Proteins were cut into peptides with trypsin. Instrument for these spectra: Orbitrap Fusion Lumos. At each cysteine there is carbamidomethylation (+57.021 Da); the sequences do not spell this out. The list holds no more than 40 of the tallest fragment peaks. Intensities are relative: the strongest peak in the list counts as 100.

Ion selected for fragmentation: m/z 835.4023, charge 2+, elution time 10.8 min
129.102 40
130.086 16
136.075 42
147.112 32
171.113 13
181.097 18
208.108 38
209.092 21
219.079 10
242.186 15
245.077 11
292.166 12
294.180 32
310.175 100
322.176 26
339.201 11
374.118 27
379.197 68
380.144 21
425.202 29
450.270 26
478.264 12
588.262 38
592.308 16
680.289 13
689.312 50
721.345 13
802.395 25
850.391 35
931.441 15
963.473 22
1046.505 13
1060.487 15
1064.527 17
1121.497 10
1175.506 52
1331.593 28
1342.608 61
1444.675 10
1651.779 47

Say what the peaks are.
147.112 (y1) | 310.175 (y2) | 425.202 (y3) | 588.262 (y4) | 689.312 (y5) | 802.395 (y6) | 931.441 (y7) | 1060.487 (y8) | 1175.506 (y9) | 1331.593 (y11) | 1444.675 (y12) | 339.201 (b3) | 129.102 (y1-18) | 130.086 (y1-17) | 292.166 (y2-18) | 208.108 (b2-18) | 209.092 (b2-17) | 322.176 (b3-17) | 379.197 (b4-17) | 478.264 (b5-17) | 592.308 (b6-18) | 721.345 (b7-18) | 850.391 (b8-18) | 963.473 (b9-18) | 1064.527 (b10-18) | 1342.608 (b12-18) | 171.113 (int IG) | 245.077 (int DE) | 374.118 (int DEE) | 380.144 (int TYD) | 136.075 (imm Y)

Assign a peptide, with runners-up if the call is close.
* QPIGVDEEITYDYK (prob. 0.99)

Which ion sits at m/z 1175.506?
What appears at m/z 1175.506 is y9, namely the last 9 residues (DEEITYDYK), charge 1+.

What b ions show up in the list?
b3.

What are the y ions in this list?
y1, y2, y3, y4, y5, y6, y7, y8, y9, y11 and y12.